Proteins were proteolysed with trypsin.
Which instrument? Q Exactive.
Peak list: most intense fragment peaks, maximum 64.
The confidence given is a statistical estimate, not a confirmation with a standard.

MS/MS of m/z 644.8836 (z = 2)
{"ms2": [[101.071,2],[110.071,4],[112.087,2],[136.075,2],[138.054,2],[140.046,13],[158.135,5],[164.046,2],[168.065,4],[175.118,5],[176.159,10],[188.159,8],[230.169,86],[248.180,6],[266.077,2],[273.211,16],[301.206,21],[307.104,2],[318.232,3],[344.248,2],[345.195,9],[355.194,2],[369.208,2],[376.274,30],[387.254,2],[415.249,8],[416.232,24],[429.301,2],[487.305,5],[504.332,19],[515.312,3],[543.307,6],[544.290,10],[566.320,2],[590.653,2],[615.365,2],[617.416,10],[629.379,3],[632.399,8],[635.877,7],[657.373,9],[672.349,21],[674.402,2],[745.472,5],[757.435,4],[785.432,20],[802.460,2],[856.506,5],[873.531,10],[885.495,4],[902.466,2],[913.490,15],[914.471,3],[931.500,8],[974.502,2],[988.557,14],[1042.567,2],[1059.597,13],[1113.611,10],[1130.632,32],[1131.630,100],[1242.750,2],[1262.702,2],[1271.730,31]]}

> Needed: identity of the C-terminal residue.
Lysine (K)

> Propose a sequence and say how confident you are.
[+229.1629]-ADQLQQK[+229.1629] - 99%

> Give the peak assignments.
y1	376.274
y2	504.332
y4	745.472
y5	873.531
y6	988.557
b1	301.206
b2	416.232
b3	544.290
b4	657.373
b5	785.432
b6	913.490
y2-NH3	487.305
y3-NH3	615.365
y5-NH3	856.506
a1	273.211
a4	629.379
a5	757.435
a6	885.495
prec-H2O 2+	635.877
imm. Q	101.071
whole tag	230.169

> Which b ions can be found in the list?
b1, b2, b3, b4, b5 and b6.

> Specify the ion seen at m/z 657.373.
The peak at m/z 657.373 belongs to b4, i.e. the first 4 residues (ADQL), charge 1+.